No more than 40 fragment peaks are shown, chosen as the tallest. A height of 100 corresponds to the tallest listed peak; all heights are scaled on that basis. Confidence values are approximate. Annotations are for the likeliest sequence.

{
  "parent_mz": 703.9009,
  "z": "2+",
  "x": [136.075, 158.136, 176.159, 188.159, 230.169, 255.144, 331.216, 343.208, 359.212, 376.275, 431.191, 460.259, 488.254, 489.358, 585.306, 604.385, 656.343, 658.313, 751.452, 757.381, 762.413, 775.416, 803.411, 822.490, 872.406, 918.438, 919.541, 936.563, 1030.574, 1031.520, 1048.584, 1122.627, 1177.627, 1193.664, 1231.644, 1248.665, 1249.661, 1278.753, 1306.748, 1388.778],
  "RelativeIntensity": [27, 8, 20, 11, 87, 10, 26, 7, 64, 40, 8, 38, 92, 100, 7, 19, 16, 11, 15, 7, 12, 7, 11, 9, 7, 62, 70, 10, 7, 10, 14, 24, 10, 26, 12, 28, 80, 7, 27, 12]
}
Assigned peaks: 230.169: cleaved tag; 331.216: a(1); 359.212: b(1); 376.275: y(1); 431.191: internal PAFD; 460.259: a(2); 488.254: b(2); 489.358: y(2); 585.306: b(3); 604.385: y(3); 656.343: b(4); 751.452: y(4); 775.416: a(5); 803.411: b(5); 822.490: y(5); 918.438: b(6); 919.541: y(6); 1030.574: y(7)-H2O; 1031.520: b(7); 1048.584: y(7)
Best match: (tmt)-EEPAFDLK(tmt)
Reliability: confident
Mods: a TMT 6/10/11-plex tag on the N-terminus and a TMT 6/10/11-plex tag on K8 | Precursor error: +1.0 ppm | Matched intensity: 66% | Cleavages seen: 7 of 7 | Protein: Alpha-macroglobulin receptor-binding domain-containing protein (NEMVEDRAFT_v1g11150, A7SSB9) | Position in protein: 425-432 | Stretches of unproven order: none

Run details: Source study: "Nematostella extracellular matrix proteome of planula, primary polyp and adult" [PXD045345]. The sample derives from Nematostella vectensis. Conditions of this sample: material: decellularized mesoglea (extracellular matrix). Proteins were proteolysed with trypsin. Mass spectrometer used: Q Exactive.